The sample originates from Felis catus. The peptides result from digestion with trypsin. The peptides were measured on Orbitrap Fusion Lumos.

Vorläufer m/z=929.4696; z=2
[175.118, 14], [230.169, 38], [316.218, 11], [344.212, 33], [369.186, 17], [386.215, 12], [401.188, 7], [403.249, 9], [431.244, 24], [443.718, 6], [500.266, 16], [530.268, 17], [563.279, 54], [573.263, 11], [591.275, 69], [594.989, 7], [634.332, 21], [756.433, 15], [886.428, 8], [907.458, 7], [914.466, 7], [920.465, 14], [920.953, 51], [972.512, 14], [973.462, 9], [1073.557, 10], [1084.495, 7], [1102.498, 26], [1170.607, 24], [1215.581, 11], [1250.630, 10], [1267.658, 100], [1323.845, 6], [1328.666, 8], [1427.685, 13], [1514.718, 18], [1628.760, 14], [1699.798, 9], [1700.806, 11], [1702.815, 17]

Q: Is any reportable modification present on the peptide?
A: Yes. Modification entry: a TMT 6/10/11-plex tag on the N-terminus and carbamidomethylation on C3.

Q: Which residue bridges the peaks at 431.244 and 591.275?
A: The difference is 160.031, which corresponds to cysteine (C) with carbamidomethylation, residue mass 160.031.

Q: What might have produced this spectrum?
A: [TMT6plex]-NSC[Carbamidomethyl]PPTSELLGSPNR
Confidence in the match: firm, 99%
Alternatives: nothing close

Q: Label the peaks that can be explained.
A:
| m/z | ion |
|---|---|
| 175.118 | y_1 |
| 386.215 | y_3 |
| 530.268 | y_5 |
| 756.433 | y_7 |
| 972.512 | y_9 |
| 1073.557 | y_10 |
| 1170.607 | y_11 |
| 1267.658 | y_12 |
| 634.332 | y_12++ |
| 1427.685 | y_13 |
| 1514.718 | y_14 |
| 344.212 | b_1 |
| 431.244 | b_2 |
| 591.275 | b_3 |
| 886.428 | b_6 |
| 973.462 | b_7 |
| 1102.498 | b_8 |
| 1215.581 | b_9 |
| 1328.666 | b_10 |
| 369.186 | y_3-NH3 |
| 1250.630 | y_12-NH3 |
| 573.263 | b_3-H2O |
| 1084.495 | b_8-H2O |
| 316.218 | a_1 |
| 403.249 | a_2 |
| 563.279 | a_3 |
| 920.465 | prec-H2O++ |
| 920.953 | prec-NH3++ |
| 230.169 | whole tag |

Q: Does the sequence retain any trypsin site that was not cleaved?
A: Missed sites: 0.

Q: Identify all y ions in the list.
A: y1, y3, y5, y7, y9, y10, y11, y12, y13 and y14.